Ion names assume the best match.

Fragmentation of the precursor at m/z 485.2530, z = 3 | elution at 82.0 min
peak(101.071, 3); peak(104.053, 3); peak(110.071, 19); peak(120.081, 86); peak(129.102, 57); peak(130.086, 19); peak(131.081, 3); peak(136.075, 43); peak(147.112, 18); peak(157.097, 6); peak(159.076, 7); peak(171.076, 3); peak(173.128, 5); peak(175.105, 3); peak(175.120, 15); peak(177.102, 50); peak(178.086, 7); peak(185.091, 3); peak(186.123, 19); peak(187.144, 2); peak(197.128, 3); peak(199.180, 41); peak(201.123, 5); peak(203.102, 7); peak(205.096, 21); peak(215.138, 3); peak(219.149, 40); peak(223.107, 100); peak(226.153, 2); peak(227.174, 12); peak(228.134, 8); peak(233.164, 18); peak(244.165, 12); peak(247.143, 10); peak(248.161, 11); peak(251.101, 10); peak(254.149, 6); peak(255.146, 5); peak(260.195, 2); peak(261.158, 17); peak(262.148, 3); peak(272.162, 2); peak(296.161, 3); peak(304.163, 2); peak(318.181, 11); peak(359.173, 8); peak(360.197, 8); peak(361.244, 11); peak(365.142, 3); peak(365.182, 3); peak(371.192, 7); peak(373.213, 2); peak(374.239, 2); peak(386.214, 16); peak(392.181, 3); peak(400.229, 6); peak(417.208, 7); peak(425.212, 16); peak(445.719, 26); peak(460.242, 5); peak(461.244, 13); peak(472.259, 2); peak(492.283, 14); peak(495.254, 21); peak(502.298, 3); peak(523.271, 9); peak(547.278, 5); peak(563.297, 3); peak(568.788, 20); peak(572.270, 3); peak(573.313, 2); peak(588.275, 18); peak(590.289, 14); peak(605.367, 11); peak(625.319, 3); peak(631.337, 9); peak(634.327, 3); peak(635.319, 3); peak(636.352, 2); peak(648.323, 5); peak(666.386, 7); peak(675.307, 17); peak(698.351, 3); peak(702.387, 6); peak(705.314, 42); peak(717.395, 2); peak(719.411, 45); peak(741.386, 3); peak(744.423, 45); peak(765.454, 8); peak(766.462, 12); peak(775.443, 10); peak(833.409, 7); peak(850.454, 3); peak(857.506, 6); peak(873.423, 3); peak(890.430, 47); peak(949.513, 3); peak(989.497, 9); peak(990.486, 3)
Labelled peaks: [(120.081, "immonium F"), (177.102, "a2"), (890.430, "y8"), (705.314, "y6"), (445.719, "y8(2+)"), (495.254, "y9(2+)"), (205.096, "b2"), (568.788, "y10(2+)"), (175.120, "y1"), (590.289, "y5"), (461.244, "y4"), (318.181, "b3"), (989.497, "y9"), (360.197, "y3"), (833.409, "y7"), (417.208, "y7(2+)"), (101.071, "immonium Q"), (304.163, "int. FVG")]
ID: GFIFVGKDETGQR
Estimated confidence: 99%
PTMs: none
Mass error: +0.7 ppm
Matched intensity: 31%
Bond coverage: 10 of 12
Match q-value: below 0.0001
Source protein: CTP synthase 2 (URA8, P38627)
Position in protein: 507-519

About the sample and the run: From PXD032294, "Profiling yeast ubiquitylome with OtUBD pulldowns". The sample under study is from Saccharomyces cerevisiae. Sample conditions: material: whole cell lysate, affinity pulldown eluate; medium: YPD; time: mid-exponential phase. Cleaved with trypsin. Recorded on Q Exactive.